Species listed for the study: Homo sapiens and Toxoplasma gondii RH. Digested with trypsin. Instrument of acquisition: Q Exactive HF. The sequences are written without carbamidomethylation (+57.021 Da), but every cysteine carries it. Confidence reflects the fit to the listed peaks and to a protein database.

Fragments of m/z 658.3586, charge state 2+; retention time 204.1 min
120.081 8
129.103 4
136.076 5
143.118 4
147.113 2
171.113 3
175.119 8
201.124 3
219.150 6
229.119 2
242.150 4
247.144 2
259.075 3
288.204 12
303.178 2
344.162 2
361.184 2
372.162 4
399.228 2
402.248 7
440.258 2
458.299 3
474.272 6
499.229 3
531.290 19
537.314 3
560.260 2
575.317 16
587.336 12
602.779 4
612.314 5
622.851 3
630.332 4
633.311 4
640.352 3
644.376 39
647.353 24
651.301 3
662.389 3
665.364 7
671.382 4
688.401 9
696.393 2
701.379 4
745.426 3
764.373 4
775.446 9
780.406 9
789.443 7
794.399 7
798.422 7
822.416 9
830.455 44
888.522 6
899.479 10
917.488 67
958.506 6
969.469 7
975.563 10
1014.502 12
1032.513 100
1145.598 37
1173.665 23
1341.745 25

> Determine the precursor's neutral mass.
1314.703 Da, obtained as 2 × (m/z − 1.00728).

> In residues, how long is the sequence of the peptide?
The peptide is 11 residues long.

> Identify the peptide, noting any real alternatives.
GLLDSWIEVQR (confidence 99%)

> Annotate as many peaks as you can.
175.119 -> y1 | 303.178 -> y2 | 402.248 -> y3 | 531.290 -> y4 | 644.376 -> y5 | 830.455 -> y6 | 917.488 -> y7 | 1032.513 -> y8 | 1145.598 -> y9 | 171.113 -> b2 | 399.228 -> b4 | 899.479 -> y7-H2O | 1014.502 -> y8-H2O | 143.118 -> a2 | 201.124 -> internal LD-CO | 229.119 -> internal LD

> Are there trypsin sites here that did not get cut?
Missed sites: 0.